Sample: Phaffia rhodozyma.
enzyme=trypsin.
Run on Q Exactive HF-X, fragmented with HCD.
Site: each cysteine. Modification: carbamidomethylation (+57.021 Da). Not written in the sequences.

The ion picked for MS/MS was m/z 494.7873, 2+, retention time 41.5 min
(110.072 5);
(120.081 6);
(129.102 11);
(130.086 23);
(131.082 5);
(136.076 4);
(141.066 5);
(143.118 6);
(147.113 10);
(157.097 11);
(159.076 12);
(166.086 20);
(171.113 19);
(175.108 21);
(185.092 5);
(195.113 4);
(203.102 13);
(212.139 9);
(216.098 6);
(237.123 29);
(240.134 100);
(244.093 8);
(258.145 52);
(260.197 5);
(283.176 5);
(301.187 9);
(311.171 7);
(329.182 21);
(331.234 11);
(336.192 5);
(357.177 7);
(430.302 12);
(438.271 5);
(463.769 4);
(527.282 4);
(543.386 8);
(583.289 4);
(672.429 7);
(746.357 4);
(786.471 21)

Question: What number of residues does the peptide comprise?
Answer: 9 amino acid residues.

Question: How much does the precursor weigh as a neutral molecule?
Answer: A neutral mass of 987.560 Da follows from (m/z − 1.00728) × 2.

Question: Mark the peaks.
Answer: 147.113 y_1 +K, 260.197 y_2 +L, 331.234 y_3 +A, 430.302 y_4 +V, 543.386 y_5 +I, 672.429 y_6 +E, 786.471 y_7 +N, 203.102 b_2 +TT, 129.102 y_1-H2O, 130.086 y_1-NH3, 185.092 b_2-H2O, 175.108 a_2, 357.177 NEI internal

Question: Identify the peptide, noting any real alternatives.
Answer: TTNEIVALK (confident)

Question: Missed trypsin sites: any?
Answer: No missed sites.

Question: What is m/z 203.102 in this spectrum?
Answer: That's b_2 at m/z 203.102, in other words the first 2 residues (TT), charge 1+.